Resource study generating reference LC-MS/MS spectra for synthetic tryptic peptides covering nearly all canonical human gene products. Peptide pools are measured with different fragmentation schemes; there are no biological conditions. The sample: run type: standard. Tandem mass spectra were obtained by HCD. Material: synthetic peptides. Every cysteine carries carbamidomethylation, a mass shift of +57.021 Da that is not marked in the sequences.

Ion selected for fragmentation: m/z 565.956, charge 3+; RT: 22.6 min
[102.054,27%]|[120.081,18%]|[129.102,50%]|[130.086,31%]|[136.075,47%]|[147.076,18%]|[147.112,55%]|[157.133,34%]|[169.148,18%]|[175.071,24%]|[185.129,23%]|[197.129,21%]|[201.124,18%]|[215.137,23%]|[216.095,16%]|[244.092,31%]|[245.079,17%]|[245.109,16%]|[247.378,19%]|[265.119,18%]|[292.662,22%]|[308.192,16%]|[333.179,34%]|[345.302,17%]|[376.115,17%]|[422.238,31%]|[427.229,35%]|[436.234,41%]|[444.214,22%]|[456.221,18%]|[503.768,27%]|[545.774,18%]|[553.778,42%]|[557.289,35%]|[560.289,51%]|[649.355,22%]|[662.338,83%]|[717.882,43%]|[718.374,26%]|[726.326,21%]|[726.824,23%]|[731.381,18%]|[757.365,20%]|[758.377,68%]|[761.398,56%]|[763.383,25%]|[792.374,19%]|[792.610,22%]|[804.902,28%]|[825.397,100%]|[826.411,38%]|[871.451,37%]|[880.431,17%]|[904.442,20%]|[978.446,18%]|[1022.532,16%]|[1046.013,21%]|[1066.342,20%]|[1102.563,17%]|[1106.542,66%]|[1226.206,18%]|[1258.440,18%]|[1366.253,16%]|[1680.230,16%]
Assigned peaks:
102.054 → immonium E
129.102 → y1-H2O
130.086 → y1-NH3
136.075 → immonium Y
147.076 → a2
147.112 → y1
175.071 → b2
197.129 → internal-TI-H2O
215.137 → internal-TI
244.092 → b3-H2O
265.119 → internal-YT
333.179 → y3
427.229 → b8-H2O++
436.234 → b8++
456.221 → internal-SPRD
662.338 → y6
717.882 → y12++
758.377 → b7
761.398 → y13++
825.397 → y7
Peptide call: SSSPRDKIYTIDGEK (prob. 99%)
Chemical formula: C72H118N20O27 | Theoretical neutral mass: 1694.8475 Da | Explained intensity: 44% | Order not fixed by the main ion series: P4-K7, T10-D12, G13-E14